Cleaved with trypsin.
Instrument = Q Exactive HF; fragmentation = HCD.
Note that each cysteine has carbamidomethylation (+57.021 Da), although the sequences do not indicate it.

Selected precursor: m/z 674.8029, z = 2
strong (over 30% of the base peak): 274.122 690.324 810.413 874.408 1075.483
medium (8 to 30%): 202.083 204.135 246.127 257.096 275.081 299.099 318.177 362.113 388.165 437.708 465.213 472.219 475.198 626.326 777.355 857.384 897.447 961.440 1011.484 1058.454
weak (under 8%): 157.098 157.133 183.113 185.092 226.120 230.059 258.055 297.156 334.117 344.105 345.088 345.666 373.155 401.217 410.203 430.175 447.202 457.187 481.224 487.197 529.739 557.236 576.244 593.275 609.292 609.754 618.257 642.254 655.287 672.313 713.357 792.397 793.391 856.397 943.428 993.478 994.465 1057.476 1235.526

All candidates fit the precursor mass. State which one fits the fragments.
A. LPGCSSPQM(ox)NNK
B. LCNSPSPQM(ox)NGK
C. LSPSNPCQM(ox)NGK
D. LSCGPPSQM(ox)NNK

Answer: B

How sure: confident
Annotated peaks: [(204.135, "y2"), (318.177, "y3"), (465.213, "y4"), (593.275, "y5"), (690.324, "y6"), (345.666, "y6^2"), (777.355, "y7"), (874.408, "y8"), (437.708, "y8^2"), (961.440, "y9"), (481.224, "y9^2"), (1075.483, "y10"), (1235.526, "y11"), (618.257, "y11^2"), (274.122, "b2"), (388.165, "b3"), (475.198, "b4"), (401.217, "y4-CH4SO"), (447.202, "y4-H2O"), (576.244, "y5-NH3"), (626.326, "y6-CH4SO"), (713.357, "y7-CH4SO"), (810.413, "y8-CH4SO"), (856.397, "y8-H2O"), (857.384, "y8-NH3"), (897.447, "y9-CH4SO"), (943.428, "y9-H2O"), (472.219, "y9-H2O^2"), (1011.484, "y10-CH4SO"), (1057.476, "y10-H2O"), (1058.454, "y10-NH3"), (609.754, "y11-NH3^2"), (457.187, "b4-H2O"), (642.254, "b6-NH3"), (246.127, "a2"), (157.098, "int. SP-CO"), (185.092, "int. SP"), (202.083, "int. NS"), (226.120, "int. PQ"), (275.081, "int. CN"), (344.105, "int. CNS-H2O"), (362.113, "int. CNS"), (373.155, "int. PQM(ox)"), (410.203, "int. PSPQ"), (487.197, "int. PQM(ox)N"), (557.236, "int. PSPQM(ox)")]